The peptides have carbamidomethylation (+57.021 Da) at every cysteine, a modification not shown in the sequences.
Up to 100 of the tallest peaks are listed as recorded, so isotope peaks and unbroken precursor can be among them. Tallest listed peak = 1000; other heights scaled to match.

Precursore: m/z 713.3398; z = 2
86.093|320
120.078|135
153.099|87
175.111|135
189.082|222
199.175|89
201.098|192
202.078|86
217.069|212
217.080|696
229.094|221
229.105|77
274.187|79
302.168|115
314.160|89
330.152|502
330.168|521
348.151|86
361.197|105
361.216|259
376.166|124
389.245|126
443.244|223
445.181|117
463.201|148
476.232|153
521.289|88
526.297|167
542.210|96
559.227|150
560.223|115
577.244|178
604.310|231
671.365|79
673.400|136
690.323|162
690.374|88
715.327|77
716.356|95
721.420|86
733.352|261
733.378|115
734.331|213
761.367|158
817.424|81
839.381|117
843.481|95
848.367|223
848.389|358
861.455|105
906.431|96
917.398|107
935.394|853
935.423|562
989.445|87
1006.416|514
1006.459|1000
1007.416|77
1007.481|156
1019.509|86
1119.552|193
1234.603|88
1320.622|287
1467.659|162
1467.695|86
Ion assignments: 361.197 y2, 217.080 b2, 330.168 b3, 443.244 b4, 716.356 b7, 302.168 a3
Candidates:
  ESLLEGSYWWR (prob. 85%)
  none of these (prob. 15%)
Formula: C67H92N16O19 | Calculated monoisotopic mass: 1424.6725 Da | Intensity explained: 14% | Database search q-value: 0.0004 | Source protein: Isoform 2 of Plexin-A2 (PLXNA2, O75051-2) | Precursor neutral mass: 1424.665 Da

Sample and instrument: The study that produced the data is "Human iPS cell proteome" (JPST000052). Sample origin: Homo sapiens. Sample conditions: strain: 201B7 (induced pluripotent stem cell line); material: cells. The peptides result from digestion with trypsin. Measured on TripleTOF 5600.